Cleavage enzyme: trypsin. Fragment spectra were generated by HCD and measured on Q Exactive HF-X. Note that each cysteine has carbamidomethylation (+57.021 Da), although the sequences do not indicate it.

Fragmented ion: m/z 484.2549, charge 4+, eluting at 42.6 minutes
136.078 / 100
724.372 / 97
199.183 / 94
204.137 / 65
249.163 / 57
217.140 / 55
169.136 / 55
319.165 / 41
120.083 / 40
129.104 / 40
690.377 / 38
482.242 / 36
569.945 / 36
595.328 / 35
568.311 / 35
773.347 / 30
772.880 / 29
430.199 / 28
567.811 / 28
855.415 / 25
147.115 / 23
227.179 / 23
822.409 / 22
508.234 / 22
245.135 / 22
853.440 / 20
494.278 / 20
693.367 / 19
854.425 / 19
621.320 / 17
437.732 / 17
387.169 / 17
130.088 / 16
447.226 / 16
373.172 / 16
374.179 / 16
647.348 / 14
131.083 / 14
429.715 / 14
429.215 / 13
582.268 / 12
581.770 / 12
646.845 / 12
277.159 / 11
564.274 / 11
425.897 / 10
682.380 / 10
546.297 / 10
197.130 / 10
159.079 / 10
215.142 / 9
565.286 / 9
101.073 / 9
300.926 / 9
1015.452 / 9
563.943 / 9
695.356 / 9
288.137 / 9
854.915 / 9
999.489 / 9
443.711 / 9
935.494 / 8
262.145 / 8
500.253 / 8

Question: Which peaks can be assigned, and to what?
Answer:
y1 +K 147.115
y2 +G 204.137
y3 +N[Deamidated] 319.165
y4 +Q 447.226
y5 +V 546.297
y6 +F 693.367
y7 +E 822.409
y8 +I 935.494
y14 2+ 772.880
y15 3+ +Y 569.945
b2 +LI 227.179
b9 2+ 500.253
b11 2+ +IE 621.320
y1-H2O 129.104
y1-NH3 130.088
y4-H2O 429.215
y4-NH3 430.199
a2 199.183
int(IY-CO) 249.163
int(IY) 277.159
immonium Q 101.073
immonium F 120.083
immonium Y 136.078

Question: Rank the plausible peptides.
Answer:
- LIYGDKDGHIEFVQN[Deamidated]GK	firm, 99%

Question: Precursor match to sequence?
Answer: The mass error is +16.7 ppm, as the calculated m/z is 484.2468.

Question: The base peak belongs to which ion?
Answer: The annotation at m/z 136.078 is immonium Y, which stands for the immonium ion of tyrosine.

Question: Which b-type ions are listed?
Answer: b2, b9 and b11.